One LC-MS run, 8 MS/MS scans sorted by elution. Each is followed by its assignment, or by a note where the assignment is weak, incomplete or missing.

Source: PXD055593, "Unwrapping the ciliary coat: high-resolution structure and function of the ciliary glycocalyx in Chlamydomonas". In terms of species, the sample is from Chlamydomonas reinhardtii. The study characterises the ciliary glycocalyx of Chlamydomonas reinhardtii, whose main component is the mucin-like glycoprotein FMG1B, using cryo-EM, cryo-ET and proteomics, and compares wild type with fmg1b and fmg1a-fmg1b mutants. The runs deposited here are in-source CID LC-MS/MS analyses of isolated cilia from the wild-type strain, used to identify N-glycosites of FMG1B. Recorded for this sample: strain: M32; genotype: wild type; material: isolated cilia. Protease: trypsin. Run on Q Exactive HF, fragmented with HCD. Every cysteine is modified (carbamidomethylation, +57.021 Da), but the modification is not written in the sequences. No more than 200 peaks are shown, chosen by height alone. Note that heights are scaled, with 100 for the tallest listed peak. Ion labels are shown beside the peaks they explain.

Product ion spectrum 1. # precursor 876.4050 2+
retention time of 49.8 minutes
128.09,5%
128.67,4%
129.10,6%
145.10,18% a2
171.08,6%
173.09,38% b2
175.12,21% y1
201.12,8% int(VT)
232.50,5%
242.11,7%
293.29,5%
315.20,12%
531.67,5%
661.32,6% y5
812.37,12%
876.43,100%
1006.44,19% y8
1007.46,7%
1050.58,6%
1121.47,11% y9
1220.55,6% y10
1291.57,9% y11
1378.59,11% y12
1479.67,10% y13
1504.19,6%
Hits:
1. TAVTSAVDSEENKEDR picked at isotope +1 (99%)
Elemental formula: C69H115N21O32
Calculated monoisotopic mass: 1749.8017 Da
Bonds covered: 9 of 15
Source protein: Ion transport domain-containing protein (CHLRE_09g390578v5, A0A2K3DE40)
Protein's organism: Chlamydomonas reinhardtii
Measured neutral mass: 1750.795 Da (M+1 peak)

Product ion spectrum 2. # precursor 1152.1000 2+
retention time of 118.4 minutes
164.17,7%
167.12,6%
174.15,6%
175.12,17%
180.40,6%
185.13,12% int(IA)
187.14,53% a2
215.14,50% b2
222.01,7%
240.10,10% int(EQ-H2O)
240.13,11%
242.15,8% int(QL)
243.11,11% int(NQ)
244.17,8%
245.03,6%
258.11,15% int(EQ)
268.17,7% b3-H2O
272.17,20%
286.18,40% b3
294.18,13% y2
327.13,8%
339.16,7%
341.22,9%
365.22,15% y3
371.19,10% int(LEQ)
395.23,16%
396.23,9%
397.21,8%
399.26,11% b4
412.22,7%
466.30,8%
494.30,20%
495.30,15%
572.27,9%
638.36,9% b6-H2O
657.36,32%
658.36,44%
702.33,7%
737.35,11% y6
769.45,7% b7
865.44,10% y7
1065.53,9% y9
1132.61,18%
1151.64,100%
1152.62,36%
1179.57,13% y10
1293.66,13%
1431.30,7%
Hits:
1. TIALEQLNQINAEKDQEAFK (99%)
Elemental formula: C100H163N27O35
Calculated monoisotopic mass: 2302.1805 Da
Bonds covered: 10 of 19
Source protein: Calcium-transporting ATPase (CHLRE_02g145100v5, A0A2K3E3U6)
Protein's organism: Chlamydomonas reinhardtii
Measured neutral mass: 2302.185 Da
Specificity: one end was not made by the enzyme

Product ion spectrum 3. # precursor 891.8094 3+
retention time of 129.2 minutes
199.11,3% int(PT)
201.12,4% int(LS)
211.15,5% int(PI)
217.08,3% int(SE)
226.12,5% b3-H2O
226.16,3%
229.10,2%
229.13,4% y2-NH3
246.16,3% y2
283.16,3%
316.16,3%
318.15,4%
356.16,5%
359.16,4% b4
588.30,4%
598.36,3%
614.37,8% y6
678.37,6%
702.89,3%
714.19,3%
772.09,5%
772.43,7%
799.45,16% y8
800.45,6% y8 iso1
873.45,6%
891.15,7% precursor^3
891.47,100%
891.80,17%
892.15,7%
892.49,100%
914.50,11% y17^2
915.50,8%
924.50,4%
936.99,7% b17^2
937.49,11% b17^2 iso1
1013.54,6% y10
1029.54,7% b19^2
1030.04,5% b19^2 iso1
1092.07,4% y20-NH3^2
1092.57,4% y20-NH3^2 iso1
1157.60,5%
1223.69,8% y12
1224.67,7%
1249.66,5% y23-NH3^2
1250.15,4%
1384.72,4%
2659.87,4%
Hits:
1. GVSDLSERPGFFRPIVDANPTGIAR picked at isotope +2 (90%)
Elemental formula: C118H187N35O36
Calculated monoisotopic mass: 2670.3878 Da
Bonds covered: 7 of 24
Measured neutral mass: 2672.406 Da (M+2 peak)

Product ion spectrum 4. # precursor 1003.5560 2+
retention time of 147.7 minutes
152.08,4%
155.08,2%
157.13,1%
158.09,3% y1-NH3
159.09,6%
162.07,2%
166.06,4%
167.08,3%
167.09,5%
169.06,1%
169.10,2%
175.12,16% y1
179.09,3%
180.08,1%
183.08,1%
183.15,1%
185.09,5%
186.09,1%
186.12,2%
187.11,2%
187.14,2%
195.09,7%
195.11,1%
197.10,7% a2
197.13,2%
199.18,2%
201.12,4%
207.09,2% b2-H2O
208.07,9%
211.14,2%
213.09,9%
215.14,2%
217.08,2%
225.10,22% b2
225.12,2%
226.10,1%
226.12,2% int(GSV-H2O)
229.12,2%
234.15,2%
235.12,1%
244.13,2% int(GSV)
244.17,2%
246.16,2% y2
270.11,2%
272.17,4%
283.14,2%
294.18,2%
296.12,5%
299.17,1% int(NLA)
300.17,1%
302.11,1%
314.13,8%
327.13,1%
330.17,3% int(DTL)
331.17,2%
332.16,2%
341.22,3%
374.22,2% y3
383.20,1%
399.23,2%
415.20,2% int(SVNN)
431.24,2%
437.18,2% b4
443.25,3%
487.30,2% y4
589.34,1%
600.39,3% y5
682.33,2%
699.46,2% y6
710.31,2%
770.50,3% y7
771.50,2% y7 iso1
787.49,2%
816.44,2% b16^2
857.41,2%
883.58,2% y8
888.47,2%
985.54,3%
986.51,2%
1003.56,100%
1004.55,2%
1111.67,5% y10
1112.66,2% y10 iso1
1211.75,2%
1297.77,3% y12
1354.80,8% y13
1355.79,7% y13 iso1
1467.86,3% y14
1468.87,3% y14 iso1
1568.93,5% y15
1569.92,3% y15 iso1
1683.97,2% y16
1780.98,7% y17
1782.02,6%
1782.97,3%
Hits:
1. SHPDTLGSVNNLAVLLQAR picked at isotope +1 (99%)
Elemental formula: C86H145N27O28
Calculated monoisotopic mass: 2004.0752 Da
Bonds covered: 15 of 18
Source protein: Uncharacterized protein (CHLRE_12g495250v5, A0A2K3D212)
Protein's organism: Chlamydomonas reinhardtii
Measured neutral mass: 2005.097 Da (M+1 peak)

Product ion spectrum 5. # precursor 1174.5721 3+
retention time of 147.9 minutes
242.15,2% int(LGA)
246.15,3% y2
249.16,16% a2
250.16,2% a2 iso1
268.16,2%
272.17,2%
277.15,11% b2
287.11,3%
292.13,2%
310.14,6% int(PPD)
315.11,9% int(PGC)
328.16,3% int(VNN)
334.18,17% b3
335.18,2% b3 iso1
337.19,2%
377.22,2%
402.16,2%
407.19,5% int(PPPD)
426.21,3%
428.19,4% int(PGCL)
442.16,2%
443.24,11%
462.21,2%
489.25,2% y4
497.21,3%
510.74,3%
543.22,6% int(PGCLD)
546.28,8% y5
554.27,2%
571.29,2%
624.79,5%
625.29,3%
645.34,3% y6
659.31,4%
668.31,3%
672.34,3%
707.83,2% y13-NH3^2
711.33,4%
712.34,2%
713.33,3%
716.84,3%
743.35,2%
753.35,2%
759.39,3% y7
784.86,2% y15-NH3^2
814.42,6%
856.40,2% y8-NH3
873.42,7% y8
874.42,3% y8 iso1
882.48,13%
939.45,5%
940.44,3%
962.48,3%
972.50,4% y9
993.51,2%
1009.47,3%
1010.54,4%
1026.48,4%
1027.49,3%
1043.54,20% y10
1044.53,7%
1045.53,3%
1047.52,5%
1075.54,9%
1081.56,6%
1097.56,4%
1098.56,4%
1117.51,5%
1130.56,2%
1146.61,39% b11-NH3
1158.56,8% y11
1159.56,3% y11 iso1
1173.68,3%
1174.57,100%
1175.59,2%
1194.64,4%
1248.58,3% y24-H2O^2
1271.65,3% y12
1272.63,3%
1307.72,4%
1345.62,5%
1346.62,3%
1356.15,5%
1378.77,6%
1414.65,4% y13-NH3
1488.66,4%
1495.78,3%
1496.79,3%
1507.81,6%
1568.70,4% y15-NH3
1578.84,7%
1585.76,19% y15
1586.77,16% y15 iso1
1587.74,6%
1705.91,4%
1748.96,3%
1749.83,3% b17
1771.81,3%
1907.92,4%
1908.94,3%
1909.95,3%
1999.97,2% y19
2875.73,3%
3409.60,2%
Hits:
1. YLGAPPPDPVRGDADLDSVPGCLDAVNNVGGWAR picked at isotope +1 (90%)
Elemental formula: C153H234N44O50S
Calculated monoisotopic mass: 3519.6841 Da
Bonds covered: 15 of 33
Measured neutral mass: 3520.694 Da (M+1 peak)

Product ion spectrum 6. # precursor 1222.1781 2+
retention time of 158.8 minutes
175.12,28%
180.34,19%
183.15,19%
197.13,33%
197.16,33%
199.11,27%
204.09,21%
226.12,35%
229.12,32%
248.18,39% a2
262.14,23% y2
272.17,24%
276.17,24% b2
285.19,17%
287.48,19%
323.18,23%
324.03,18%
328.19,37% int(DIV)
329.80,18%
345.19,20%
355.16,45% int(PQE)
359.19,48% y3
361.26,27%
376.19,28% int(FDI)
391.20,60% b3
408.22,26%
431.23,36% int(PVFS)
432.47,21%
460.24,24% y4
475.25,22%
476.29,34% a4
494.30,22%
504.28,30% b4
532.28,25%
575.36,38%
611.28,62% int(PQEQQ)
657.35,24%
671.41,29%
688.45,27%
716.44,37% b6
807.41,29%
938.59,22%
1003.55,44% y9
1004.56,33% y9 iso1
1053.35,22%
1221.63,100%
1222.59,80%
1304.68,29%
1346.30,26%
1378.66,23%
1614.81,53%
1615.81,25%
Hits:
1. KFDIVLIPQEQQPVFSITPDK picked at isotope +1 (35%)
2. KFDIVLIPQEQQ(deam)PVFSITPDK (20%)
3. KFDIVLIPQ(deam)EQQPVFSITPDK (20%)
4. KFDIVLIPQEQ(deam)QPVFSITPDK (15%)
Either deamidation, or the instrument picked a heavier isotope.
Source protein: Uncharacterized protein (CHLRE_01g025400v5, A0A2K3E6E5)
Protein's organism: Chlamydomonas reinhardtii
Measured neutral mass: 2442.342 Da (M+1 peak)

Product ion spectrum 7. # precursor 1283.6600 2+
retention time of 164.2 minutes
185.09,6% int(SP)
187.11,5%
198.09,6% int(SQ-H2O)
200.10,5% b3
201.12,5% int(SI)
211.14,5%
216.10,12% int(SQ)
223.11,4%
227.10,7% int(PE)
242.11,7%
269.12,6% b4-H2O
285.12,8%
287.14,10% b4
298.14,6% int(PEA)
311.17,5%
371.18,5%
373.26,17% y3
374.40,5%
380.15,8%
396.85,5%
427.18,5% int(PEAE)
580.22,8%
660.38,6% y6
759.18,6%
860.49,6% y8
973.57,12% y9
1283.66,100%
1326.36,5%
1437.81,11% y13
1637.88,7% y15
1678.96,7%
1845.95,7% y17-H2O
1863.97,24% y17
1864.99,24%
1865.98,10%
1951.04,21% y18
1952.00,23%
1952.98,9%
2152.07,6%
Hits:
1. GAASQSISPEAEYSTIIVTTADVVR picked at isotope +1 (80%)
2. GAASQ(deam)SISPEAEYSTIIVTTADVVR (5%)
Either deamidation, or the instrument picked a heavier isotope.
Source protein: Uncharacterized protein (CHLRE_12g555950v5, A0A2K3D5V4)
Protein's organism: Chlamydomonas reinhardtii
Measured neutral mass: 2565.305 Da (M+1 peak)

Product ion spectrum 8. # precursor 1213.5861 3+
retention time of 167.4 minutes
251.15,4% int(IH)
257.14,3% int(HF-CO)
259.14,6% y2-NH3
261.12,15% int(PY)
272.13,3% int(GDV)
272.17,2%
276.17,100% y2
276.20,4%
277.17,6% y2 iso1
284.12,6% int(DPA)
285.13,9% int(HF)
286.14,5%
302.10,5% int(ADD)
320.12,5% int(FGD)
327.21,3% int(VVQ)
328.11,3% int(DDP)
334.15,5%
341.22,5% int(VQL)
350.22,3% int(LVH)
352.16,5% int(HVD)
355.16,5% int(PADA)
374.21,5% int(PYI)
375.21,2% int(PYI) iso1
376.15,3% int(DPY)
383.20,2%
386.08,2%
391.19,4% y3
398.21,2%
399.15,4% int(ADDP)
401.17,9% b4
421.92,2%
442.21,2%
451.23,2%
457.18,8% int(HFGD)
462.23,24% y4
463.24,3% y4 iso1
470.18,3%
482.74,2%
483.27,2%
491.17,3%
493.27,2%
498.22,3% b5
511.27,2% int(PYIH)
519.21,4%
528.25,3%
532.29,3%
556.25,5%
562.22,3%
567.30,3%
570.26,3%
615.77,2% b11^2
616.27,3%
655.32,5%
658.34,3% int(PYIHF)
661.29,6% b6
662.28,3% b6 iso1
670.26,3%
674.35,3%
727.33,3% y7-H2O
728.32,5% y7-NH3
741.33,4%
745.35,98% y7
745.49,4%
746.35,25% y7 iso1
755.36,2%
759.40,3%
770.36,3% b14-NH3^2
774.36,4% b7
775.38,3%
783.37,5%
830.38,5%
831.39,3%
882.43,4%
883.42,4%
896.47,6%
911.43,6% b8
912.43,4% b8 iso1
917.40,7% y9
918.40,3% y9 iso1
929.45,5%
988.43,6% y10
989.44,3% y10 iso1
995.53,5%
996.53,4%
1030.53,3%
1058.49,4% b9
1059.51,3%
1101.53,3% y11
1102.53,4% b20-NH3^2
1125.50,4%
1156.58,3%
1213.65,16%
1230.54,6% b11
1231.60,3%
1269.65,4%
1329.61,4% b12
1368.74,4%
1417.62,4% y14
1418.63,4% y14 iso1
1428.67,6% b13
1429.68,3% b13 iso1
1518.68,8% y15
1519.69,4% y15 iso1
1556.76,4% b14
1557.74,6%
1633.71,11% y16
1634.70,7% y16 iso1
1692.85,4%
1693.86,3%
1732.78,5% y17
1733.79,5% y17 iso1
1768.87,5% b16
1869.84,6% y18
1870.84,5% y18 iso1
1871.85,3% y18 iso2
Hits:
1. VADDPYIHFGDVVQLVHVDTGCVLAGDPADADTR picked at isotope +1 (98%)
Elemental formula: C158H241N43O54S
Calculated monoisotopic mass: 3636.7155 Da
Bonds covered: 22 of 33
Source protein: Uncharacterized protein (CHLRE_13g564400v5, A8HRH3)
Protein's organism: Chlamydomonas reinhardtii
Measured neutral mass: 3637.736 Da (M+1 peak)